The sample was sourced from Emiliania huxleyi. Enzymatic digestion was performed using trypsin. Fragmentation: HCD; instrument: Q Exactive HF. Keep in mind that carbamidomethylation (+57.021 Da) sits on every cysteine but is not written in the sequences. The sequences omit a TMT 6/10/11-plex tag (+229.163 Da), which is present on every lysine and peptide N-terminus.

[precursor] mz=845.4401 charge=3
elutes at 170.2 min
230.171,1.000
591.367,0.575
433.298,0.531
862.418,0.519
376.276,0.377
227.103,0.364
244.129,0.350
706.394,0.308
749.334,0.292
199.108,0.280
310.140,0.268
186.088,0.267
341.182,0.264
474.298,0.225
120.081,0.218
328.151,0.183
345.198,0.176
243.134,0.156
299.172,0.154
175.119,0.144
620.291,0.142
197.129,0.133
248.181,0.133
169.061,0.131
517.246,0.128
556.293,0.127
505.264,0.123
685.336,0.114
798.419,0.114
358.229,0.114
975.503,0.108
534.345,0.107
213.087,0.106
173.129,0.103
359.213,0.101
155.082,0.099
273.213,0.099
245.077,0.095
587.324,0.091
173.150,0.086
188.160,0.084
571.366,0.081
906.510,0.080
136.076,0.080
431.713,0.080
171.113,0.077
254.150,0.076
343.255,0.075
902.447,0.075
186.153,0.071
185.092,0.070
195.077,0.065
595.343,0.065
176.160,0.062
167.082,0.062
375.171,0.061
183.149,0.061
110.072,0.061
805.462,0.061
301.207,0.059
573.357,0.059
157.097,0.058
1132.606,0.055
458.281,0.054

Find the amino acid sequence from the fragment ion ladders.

The precursor ion at m/z 845.4401 carries charge 3+, so its neutral mass is 2533.298 Da.

y series read C-terminus first; origin at water plus a proton (19.018):
y1 376.276: +357.258 = K(+229.16)
y2 433.298: +57.022 = G
y3 534.345: +101.047 = T
y4 591.367: +57.022 = G
y5 706.394: +115.027 = D
y6 805.462: +99.068 = V
y7 906.510: +101.048 = T
y9 1132.606: +226.096 = maybe E + P; order not shown
Final y -> MH+: 1401.70 = a gap, left open

In the b series, reading runs from the N-terminus and begins at a proton (1.007):
b? 358.229: +357.222 = maybe Q, or A + G, after taking off the terminal +229.16; order not shown
b? 505.264: +147.035 = M(+15.99)
b? 620.291: +115.027 = D
b? 749.334: +129.043 = E
b? 862.418: +113.084 = L/I
b? 975.503: +113.085 = L/I

Given the precursor mass, the b ion at 975.503 and the y ion at 1132.606 break bonds that are 427.20 apart: a gap, left open

These singly charged ions give only part of the sequence: <357.222>M(ox)DELL<427.20><226.096>TVDGTGK. Leu and Ile weigh the same, so both are written L.

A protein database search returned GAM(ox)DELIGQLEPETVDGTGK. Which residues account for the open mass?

The gap of 357.222 is (tmt)-GA, calculated 357.222.
The gap of 427.20 is GQLE, calculated 427.207.
The gap of 226.096 is PE, calculated 226.095.
Its calculated mass is 2533.299 Da, and the precursor gives 2533.298.

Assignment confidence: 0.99
Explained peaks:
230.171: cleaved tag
591.367: y4
433.298: y2
862.418: b6
376.276: y1
706.394: y5
749.334: b5
310.140: int. PET-18
328.151: int. PET
299.172: int. IGQ
620.291: b4
556.293: b4-64
505.264: b3
685.336: b5-64
798.419: b6-64
358.229: b2
975.503: b7
534.345: y3
906.510: y7
805.462: y6
573.357: y4-18
1132.606: y9